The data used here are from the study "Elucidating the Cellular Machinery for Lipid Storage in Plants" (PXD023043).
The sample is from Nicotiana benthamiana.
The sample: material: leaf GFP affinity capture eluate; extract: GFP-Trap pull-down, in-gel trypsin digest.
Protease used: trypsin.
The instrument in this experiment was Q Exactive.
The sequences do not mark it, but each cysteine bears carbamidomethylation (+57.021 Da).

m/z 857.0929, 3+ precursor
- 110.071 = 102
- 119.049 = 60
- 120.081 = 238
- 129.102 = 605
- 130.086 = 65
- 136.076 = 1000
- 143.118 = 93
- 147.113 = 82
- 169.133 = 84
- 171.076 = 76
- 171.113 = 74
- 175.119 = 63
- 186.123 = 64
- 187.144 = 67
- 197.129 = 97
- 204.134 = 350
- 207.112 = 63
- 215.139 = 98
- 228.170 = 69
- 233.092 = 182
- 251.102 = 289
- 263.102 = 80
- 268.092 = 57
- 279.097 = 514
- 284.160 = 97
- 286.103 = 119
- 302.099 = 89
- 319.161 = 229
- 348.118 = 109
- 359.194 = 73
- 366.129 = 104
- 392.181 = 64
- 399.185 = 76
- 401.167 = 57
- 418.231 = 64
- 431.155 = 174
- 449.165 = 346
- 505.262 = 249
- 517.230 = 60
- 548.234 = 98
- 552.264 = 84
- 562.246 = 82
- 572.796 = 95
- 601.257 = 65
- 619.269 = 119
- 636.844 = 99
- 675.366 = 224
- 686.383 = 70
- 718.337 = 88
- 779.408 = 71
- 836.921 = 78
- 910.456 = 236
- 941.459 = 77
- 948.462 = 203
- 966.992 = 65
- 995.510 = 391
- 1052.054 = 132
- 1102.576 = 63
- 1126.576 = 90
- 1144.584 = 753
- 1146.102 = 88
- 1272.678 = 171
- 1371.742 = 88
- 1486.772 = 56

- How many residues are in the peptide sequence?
  A total of 25 residues.

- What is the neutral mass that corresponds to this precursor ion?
  2568.257 Da. Working: subtract the proton mass 1.00728 from the m/z, then multiply by 3.

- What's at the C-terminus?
  Lysine, written K.

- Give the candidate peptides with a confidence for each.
  YDSTLGIFDADVKPVGTDGISVDGK
Reliability: almost certain, 99%

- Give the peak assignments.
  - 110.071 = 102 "?"
- 119.049 = 60 "?"
- 120.081 = 238 "F immonium"
- 129.102 = 605 "y1-18"
- 130.086 = 65 "y1-17"
- 136.076 = 1000 "Y immonium"
- 143.118 = 93 "internal LG-28"
- 147.113 = 82 "y1"
- 169.133 = 84 "internal PV-28"
- 171.076 = 76 "?"
- 171.113 = 74 "internal LG"
- 175.119 = 63 "?"
- 186.123 = 64 "y2-18"
- 187.144 = 67 "internal TL-28"
- 197.129 = 97 "internal PV"
- 204.134 = 350 "y2"
- 207.112 = 63 "?"
- 215.139 = 98 "internal TL"
- 228.170 = 69 "internal VK"
- 233.092 = 182 "?"
- 251.102 = 289 "a2"
- 263.102 = 80 "internal FD"
- 268.092 = 57 "?"
- 279.097 = 514 "b2"
- 284.160 = 97 "?"
- 286.103 = 119 "?"
- 302.099 = 89 "internal DAD"
- 319.161 = 229 "y3"
- 348.118 = 109 "b3-18"
- 359.194 = 73 "internal STLG"
- 366.129 = 104 "b3"
- 392.181 = 64 "?"
- 399.185 = 76 "?"
- 401.167 = 57 "internal DADV"
- 418.231 = 64 "y4"
- 431.155 = 174 "?"
- 449.165 = 346 "b4-18"
- 505.262 = 249 "y5"
- 517.230 = 60 "?"
- 548.234 = 98 "?"
- 552.264 = 84 "?"
- 562.246 = 82 "b5-18"
- 572.796 = 95 "y12^2"
- 601.257 = 65 "?"
- 619.269 = 119 "b6-18"
- 636.844 = 99 "y13^2"
- 675.366 = 224 "y7"
- 686.383 = 70 "y14^2"
- 718.337 = 88 "?"
- 779.408 = 71 "y16^2"
- 836.921 = 78 "y17^2"
- 910.456 = 236 "y18^2"
- 941.459 = 77 "?"
- 948.462 = 203 "y10"
- 966.992 = 65 "y19^2"
- 995.510 = 391 "y20^2"
- 1052.054 = 132 "y21^2"
- 1102.576 = 63 "y22^2"
- 1126.576 = 90 "y12-18"
- 1144.584 = 753 "y12"
- 1146.102 = 88 "?"
- 1272.678 = 171 "y13"
- 1371.742 = 88 "y14"
- 1486.772 = 56 "y15"

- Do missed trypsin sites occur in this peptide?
  Missed sites: 0.

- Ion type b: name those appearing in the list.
  b2 and b3.